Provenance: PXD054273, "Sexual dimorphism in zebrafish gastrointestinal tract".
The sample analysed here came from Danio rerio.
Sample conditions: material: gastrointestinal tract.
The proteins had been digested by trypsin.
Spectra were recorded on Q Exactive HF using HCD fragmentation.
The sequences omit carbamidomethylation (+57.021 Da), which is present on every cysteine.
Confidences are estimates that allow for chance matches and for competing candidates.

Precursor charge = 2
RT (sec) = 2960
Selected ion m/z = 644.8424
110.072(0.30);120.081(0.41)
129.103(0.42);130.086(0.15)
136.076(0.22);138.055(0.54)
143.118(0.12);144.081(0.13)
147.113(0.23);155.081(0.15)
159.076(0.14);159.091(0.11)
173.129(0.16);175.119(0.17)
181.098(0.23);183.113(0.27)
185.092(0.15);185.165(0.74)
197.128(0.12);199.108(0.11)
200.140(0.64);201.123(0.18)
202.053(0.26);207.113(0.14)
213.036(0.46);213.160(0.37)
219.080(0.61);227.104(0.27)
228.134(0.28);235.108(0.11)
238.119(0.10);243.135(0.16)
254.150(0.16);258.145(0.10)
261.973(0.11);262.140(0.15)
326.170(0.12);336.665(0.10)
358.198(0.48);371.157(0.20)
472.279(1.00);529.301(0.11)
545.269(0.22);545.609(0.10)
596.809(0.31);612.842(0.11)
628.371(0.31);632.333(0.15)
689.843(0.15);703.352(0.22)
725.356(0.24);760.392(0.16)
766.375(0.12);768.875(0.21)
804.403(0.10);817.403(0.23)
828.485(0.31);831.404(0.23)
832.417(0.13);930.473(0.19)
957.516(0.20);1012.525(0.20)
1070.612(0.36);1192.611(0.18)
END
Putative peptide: AM[Oxidation]LESIGVPLDK
Probability correct: 99%
Runners-up: none
Formula: C56H97N13O19S | Precursor error: -3.3 ppm | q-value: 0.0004 | Protein's organism: Danio rerio | Precursor neutral mass: 1287.670 Da | Order taken from the database: A1-M2, S5-I6, G7-V8, P9-L10
Peak identities:
- y_1-H2O, 129.10
- y_1-NH3, 130.09
- y_1, 147.11
- b_2-CH4SO, 155.08
- b_2, 219.08
- internal-GVP, 254.15
- internal-SIG, 258.15
- y_2, 262.14
- internal-PLD, 326.17
- y_3-NH3, 358.20
- y_4, 472.28
- y_6, 628.37
- b_8, 817.40
- y_8, 828.49
- y_9, 957.52
- y_10, 1070.61